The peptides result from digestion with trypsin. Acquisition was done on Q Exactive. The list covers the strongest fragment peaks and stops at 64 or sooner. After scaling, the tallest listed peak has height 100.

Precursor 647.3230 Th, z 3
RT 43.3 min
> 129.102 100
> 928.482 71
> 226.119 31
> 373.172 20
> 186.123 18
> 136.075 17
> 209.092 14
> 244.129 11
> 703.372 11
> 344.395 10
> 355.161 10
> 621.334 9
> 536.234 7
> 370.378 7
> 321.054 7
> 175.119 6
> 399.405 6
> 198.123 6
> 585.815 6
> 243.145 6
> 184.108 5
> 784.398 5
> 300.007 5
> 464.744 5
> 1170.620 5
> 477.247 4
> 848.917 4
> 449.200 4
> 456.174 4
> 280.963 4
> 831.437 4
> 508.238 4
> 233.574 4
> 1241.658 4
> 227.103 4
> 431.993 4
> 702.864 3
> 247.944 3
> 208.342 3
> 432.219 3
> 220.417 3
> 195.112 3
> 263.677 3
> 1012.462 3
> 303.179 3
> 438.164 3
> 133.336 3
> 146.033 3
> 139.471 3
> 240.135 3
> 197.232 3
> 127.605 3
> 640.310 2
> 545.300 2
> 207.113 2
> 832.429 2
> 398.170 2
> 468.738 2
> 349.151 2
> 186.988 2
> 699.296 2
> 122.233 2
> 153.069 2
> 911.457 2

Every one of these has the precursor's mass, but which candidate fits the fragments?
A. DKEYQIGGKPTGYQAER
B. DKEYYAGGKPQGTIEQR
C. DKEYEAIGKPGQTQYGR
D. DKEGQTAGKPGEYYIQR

Best fit: B

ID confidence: 99%
Peak identities: imm(Y) = 136.075; y1 = 175.119; internal GK = 186.123; b2-H2O = 226.119; b2-NH3 = 227.103; internal GGK = 243.145; b2 = 244.129; y2 = 303.179; internal YAGG = 349.151; b3-H2O = 355.161; b3 = 373.172; internal YYA = 398.170; y3 = 432.219; internal EYY-H2O = 438.164; internal EYY = 456.174; y8^2 = 464.744; a4 = 508.238; b4 = 536.234; y4 = 545.300; y11^2 = 585.815; y12^2 = 621.334; b5 = 699.296; y13^2 = 702.864; y6 = 703.372; y14^2 = 784.398; y7 = 831.437; y15^2 = 848.917; y8-NH3 = 911.457; y8 = 928.482; b9 = 1012.462; y11 = 1170.620; y12 = 1241.658